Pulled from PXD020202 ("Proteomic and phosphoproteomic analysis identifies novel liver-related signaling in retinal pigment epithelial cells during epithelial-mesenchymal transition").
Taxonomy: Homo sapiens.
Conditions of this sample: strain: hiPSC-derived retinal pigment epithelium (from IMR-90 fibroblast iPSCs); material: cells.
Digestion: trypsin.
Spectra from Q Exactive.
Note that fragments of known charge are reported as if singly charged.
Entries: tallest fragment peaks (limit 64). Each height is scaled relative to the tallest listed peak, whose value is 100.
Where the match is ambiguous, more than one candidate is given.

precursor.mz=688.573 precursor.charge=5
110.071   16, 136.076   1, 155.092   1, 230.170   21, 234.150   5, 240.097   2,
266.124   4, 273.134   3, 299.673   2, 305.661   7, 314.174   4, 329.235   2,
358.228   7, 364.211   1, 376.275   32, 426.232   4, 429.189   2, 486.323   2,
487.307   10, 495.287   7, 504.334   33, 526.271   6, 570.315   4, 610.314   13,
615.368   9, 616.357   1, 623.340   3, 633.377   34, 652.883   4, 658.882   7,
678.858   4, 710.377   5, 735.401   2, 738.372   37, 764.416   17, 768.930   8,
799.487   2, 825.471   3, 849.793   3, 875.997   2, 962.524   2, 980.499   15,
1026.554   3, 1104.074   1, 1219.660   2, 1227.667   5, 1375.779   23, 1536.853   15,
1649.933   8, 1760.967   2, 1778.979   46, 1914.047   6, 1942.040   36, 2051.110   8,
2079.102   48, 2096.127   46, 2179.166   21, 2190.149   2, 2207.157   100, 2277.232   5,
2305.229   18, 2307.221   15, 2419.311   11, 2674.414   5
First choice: (+229.16)-QHDQLEAQK(+229.16)LEYHQVIQQMEQK(+229.16)
Posterior probability: 99%
Other candidates: none close
PTMs: a TMT 6/10/11-plex tag on the N-terminus, a TMT 6/10/11-plex tag on K9 and a TMT 6/10/11-plex tag on K22; Intensity explained: 78%; Cleavages seen: 19 of 21; Protein: Nucleobindin-2 (NUCB2, P80303); Residues: 378-399; Neutral mass: 3437.829 Da; Stretches of unproven order: Q8-K9, V15-I16
Annotated peaks: 110.071 (Imm-H), 136.076 (Imm-Y), 230.170 (whole tag), 266.124 (internal HQ), 305.661 (b3^2+), 314.174 (internal LEA), 358.228 (b1), 376.275 (y1), 426.232 (b5^2+), 429.189 (internal YHQ), 486.323 (y2-H2O), 487.307 (y2-NH3), 495.287 (b2), 504.334 (y2), 526.271 (b7^2+), 610.314 (b3), 615.368 (y3-H2O), 633.377 (y3), 710.377 (a4), 738.372 (b4), 764.416 (y4), 768.930 (b9^2+), 825.471 (b10^2+), 849.793 (b17^3+), 962.524 (b12-H2O^2+), 980.499 (b6), 1104.074 (b14^2+), 1536.853 (b9), 1649.933 (b10), 1760.967 (b11-H2O), 1778.979 (b11), 1914.047 (a12), 1942.040 (b12), 2051.110 (a13), 2079.102 (b13), 2179.166 (a14), 2190.149 (b14-NH3), 2207.157 (b14), 2419.311 (b16)